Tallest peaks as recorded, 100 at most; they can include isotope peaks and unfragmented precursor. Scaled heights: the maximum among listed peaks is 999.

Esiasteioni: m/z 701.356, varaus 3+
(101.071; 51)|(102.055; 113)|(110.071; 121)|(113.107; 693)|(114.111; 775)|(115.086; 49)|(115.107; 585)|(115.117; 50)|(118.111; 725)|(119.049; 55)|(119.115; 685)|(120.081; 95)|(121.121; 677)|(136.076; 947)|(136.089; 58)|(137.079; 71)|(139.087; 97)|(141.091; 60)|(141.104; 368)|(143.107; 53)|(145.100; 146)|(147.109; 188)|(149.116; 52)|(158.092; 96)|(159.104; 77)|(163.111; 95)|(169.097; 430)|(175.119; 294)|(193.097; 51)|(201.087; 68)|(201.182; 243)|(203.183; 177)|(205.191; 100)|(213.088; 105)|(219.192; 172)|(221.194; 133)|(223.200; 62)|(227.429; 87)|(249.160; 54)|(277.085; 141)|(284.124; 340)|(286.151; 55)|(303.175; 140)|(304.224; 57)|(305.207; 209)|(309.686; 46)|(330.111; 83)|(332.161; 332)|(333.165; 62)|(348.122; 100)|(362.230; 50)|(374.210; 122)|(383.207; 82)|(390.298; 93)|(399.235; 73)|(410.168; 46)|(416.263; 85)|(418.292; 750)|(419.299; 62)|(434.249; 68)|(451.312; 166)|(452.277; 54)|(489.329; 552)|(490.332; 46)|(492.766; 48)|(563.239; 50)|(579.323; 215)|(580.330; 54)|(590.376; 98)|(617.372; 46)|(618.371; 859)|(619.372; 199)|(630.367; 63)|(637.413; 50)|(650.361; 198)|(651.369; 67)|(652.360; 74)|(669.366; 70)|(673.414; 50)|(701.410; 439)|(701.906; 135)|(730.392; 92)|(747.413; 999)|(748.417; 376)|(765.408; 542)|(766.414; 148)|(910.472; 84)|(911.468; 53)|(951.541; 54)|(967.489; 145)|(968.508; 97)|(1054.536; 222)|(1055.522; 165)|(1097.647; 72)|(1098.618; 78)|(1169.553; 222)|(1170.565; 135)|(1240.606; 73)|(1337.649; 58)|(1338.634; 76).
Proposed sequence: [+304.2054]-LAEM[+15.9949]PADSGYPAYLGAR
Confidence in the match: confident, 99%
Calculated monoisotopic mass: 2101.0457 Da
Bonds covered: 15 of 16
Measured neutral mass: 2101.046 Da
Residues the ladder does not order: G15-A16
Ion assignments:
  102.055 immonium E
  113.107 reporter
  114.111 reporter
  115.107 reporter
  115.117 reporter
  118.111 reporter
  119.115 reporter
  121.121 reporter
  136.076 immonium Y
  137.079 immonium Y iso1
  158.092 y1-NH3
  169.097 int(PA)
  175.119 y1
  201.087 int(AE)
  277.085 int(EM[+15.9949])
  284.124 int(PAD)
  286.151 y3-NH3
  303.175 y3
  330.111 int(AEM[+15.9949]-H2O)
  332.161 int(YPA)
  333.165 int(YPA) iso1
  348.122 int(AEM[+15.9949])
  374.210 y7^2
  390.298 a1
  399.235 y4-NH3
  416.263 y4
  418.292 b1
  419.299 b1 iso1
  489.329 b2
  490.332 b2 iso1
  579.323 y5
  580.330 y5 iso1
  590.376 a3
  618.371 b3
  619.372 b3 iso1
  650.361 y6
  651.369 y6 iso1
  701.410 b4-CH4SO
  730.392 y7-NH3
  747.413 y7
  748.417 y7 iso1
  765.408 b4
  766.414 b4 iso1
  910.472 y8
  911.468 y8 iso1
  967.489 y9
  1054.536 y10
  1169.553 y11
  1170.565 y11 iso1
  1240.606 y12
  1337.649 y13

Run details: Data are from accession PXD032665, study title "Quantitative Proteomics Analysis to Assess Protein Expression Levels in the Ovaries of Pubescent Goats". The material is from Capra hircus. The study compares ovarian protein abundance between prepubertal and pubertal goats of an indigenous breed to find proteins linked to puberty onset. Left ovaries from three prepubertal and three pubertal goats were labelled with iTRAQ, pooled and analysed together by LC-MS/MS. Sample details: strain: Anhui white goat; material: ovary; itraq mix: prepubertal and pubertal ovaries. The digesting enzyme was trypsin. Mass spectrometer used: Q Exactive HF.